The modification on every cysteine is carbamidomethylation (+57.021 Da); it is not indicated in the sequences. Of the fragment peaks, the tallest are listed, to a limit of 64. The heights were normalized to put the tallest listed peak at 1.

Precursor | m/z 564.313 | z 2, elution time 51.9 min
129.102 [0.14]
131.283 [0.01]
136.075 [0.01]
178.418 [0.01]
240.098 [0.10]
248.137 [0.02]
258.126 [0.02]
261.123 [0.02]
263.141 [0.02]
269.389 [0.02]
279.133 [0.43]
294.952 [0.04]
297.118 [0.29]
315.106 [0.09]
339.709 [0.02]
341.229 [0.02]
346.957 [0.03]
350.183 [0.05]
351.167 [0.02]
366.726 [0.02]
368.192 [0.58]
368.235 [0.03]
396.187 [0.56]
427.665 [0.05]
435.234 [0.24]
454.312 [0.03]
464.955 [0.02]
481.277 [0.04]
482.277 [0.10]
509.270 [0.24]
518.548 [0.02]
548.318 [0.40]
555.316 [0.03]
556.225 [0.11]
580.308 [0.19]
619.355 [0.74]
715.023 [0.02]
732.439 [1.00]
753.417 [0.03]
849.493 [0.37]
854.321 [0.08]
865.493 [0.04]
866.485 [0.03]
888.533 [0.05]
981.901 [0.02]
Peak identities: y2 = 279.13, y3 = 435.23, y4 = 548.32, y5 = 619.36, y6 = 732.44, y6²⁺ = 366.73, y8 = 888.53, b2 = 240.10, b3 = 297.12, b4 = 396.19, b5 = 509.27, b6 = 580.31, b8 = 849.49, y2-H2O = 261.12, a4 = 368.19, a5 = 481.28, internal ALR = 341.23, internal LALR = 454.31, imm(Y) = 136.08
Candidate: [-17.0265]-QQGVLALRPY, 0.99
PTMs: cyclisation to pyroglutamate on the N-terminus
Formula: C52H82N14O14
Monoisotopic mass: 1126.6135 Da
Matched intensity: 83%
Protein match: Methionine--tRNA ligase, cytoplasmic (MARS1, P56192)
Position in protein: 192-201

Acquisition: The material is from Homo sapiens. These are HCD spectra.